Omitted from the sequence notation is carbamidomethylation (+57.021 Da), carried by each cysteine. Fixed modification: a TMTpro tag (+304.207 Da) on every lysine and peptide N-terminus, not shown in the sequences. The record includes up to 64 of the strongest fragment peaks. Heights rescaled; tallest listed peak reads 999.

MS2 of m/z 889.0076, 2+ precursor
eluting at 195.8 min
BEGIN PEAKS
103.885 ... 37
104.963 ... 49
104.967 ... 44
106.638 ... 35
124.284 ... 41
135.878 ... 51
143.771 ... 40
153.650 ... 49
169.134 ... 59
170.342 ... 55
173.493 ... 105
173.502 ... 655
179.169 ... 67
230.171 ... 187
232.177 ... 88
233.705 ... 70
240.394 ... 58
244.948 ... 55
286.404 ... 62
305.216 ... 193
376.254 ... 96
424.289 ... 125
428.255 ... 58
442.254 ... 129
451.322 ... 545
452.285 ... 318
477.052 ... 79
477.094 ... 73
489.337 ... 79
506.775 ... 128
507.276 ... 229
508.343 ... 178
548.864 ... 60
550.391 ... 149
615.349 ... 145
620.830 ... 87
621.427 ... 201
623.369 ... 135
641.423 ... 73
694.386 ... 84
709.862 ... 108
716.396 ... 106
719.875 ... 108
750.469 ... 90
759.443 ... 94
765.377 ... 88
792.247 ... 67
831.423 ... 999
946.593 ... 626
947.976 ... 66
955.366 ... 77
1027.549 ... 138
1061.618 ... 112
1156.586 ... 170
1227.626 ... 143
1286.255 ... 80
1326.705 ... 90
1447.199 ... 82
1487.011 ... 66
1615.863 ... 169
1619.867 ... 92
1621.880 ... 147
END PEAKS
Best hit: FYTDPVEAVK (near certain, 99%)
Modifications: only the fixed ones
Molecular formula: C71[13C]14H131N13[15N]4O23
Precursor error: +2.9 ppm
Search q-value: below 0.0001
Source protein: Succinyl-CoA:3-ketoacid coenzyme A transferase 1, mitochondrial (Oxct1, Q9D0K2)
Labelled peaks:
y1+ 451.322
y2+ 550.391
y3+ 621.427
y4+ 750.469
y6+ 946.593
y7+ 1061.618
b1+ 452.285
b2+ 615.349
b3+ 716.396
b4+ 831.423
b6+ 1027.549
b7+ 1156.586
b8+ 1227.626
b9+ 1326.705
a1+ 424.289
cleaved tag 305.216

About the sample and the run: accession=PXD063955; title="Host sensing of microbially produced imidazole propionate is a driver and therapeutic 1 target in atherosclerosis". The sample is from Mus musculus. Digestion: trypsin. Spectra were acquired by HCD fragmentation; the instrument was Orbitrap Fusion.